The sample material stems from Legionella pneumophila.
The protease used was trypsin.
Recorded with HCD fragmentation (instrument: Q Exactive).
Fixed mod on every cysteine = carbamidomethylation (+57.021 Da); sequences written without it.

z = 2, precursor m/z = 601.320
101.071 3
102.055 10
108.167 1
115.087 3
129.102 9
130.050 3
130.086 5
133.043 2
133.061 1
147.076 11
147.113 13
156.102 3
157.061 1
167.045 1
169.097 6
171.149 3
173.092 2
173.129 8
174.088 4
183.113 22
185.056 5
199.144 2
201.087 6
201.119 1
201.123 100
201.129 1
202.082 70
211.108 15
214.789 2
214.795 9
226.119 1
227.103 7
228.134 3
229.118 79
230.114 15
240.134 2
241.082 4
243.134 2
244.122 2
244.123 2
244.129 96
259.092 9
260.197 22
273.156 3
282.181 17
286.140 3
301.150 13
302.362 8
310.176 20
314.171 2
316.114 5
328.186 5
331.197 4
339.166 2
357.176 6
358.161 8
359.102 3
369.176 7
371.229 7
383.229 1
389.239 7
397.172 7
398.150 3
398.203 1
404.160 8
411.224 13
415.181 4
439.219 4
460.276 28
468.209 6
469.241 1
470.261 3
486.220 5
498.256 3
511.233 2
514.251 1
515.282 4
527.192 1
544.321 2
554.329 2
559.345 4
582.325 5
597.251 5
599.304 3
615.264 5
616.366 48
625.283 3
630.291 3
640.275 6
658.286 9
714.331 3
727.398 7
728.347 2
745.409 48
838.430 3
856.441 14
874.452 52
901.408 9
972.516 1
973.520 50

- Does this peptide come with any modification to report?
  The answer is no.

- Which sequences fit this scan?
  EVVEEGVAEIK [very high, 99%]

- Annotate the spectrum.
  m/z 147.113: y1
m/z 260.197: y2
m/z 389.239: y3
m/z 460.276: y4
m/z 559.345: y5
m/z 616.366: y6
m/z 745.409: y7
m/z 874.452: y8
m/z 973.520: y9
m/z 229.118: b2
m/z 328.186: b3
m/z 129.102: y1-H2O
m/z 130.086: y1-NH3
m/z 371.229: y3-H2O
m/z 727.398: y7-H2O
m/z 856.441: y8-H2O
m/z 211.108: b2-H2O
m/z 310.176: b3-H2O
m/z 439.219: b4-H2O
m/z 625.283: b6-H2O
m/z 102.055: a1
m/z 201.123: a2
m/z 171.149: int(VV-CO)
m/z 173.092: int(AE-CO)
m/z 199.144: int(VV)
m/z 201.087: int(AE)
m/z 228.134: int(GVA)
m/z 241.082: int(EE-H2O)
m/z 243.134: int(EI)
m/z 259.092: int(EE)
m/z 286.140: int(EGV)
m/z 314.171: int(AEI)
m/z 316.114: int(EEG)
m/z 357.176: int(EGVA)
m/z 358.161: int(VEE)
m/z 415.181: int(VEEG)

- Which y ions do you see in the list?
  y1, y2, y3, y4, y5, y6, y7, y8 and y9.

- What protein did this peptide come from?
  Energy-dependent translational throttle protein EttA (ettA, A0A378K2R6), residues 88 to 98; it is shared, with other genes numbering 1.

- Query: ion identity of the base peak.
  At m/z 201.123 the ion is a2, which denotes the first 2 residues (EV), charge 1+, minus CO.

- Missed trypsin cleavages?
  Missed cleavages: none.